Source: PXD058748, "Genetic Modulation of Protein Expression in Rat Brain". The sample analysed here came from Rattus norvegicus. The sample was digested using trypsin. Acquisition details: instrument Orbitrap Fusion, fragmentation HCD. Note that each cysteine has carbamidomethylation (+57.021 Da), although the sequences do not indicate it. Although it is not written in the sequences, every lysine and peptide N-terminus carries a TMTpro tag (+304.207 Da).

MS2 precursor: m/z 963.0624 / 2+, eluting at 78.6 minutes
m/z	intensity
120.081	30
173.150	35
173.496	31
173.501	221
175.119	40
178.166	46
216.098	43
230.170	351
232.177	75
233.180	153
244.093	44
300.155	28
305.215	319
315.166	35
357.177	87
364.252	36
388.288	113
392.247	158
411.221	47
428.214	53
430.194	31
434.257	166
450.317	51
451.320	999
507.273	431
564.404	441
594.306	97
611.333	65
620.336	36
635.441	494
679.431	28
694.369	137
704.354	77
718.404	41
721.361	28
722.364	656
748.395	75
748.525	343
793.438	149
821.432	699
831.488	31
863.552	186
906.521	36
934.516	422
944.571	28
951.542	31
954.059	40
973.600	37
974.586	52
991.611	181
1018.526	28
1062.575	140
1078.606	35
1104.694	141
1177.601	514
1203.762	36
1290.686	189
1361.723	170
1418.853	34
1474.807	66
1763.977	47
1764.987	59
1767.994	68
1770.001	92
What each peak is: 451.320 y1 +K, 564.404 y2 +L, 635.441 y3 +A, 748.525 y4 +I, 863.552 y5 +D, 991.611 y6 +Q, 1104.694 y7 +I, 1203.762 y8 +V, 1418.853 y10 +SQ, 392.247 b1 +S, 507.273 b2 +D, 594.306 b3 +S, 722.364 b4 +Q, 821.432 b5 +V, 934.516 b6 +I, 1062.575 b7 +Q, 1177.601 b8 +D, 1290.686 b9 +I, 1361.723 b10 +A, 1474.807 b11 +L, 973.600 y6-H2O, 974.586 y6-NH3, 704.354 b4-H2O, 364.252 a1, 694.369 a4, 793.438 a5, 906.521 a6, 954.059 p-H2O++, 216.098 internal SQ, 244.093 internal QD, 300.155 internal DIA, 315.166 internal SQV, 357.177 internal IQD, 428.214 internal QDIA, 430.194 internal DSQV, 305.215 tag ion
Call: SDSQVIQDIALK (0.99)
Elemental formula: C72[13C]14H147N17[15N]4O27
Monoisotopic mass: 1924.1126 Da
Bond coverage: 11 of 11
Order not shown by the fragments: none